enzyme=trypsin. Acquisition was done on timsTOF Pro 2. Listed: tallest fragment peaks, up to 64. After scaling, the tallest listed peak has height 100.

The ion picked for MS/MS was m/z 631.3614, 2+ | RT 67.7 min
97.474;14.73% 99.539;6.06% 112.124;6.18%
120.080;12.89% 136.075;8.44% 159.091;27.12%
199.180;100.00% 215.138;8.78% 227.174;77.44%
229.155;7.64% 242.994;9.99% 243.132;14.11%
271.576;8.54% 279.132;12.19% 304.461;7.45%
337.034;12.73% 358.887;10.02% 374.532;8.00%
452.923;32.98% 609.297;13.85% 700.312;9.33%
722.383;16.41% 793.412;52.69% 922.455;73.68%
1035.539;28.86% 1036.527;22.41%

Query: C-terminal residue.
The residue is lysine (K).

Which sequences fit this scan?
1) LLLEAINNFSK (prob. 0.99)

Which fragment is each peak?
{"F immonium": 120.080, "a2": 199.180, "int(LE-CO)": 215.138, "b2": 227.174, "int(LE)": 243.132, "y5": 609.297, "y6": 722.383, "y7": 793.412, "y8": 922.455, "y9": 1035.539}

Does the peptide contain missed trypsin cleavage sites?
No missed cleavages.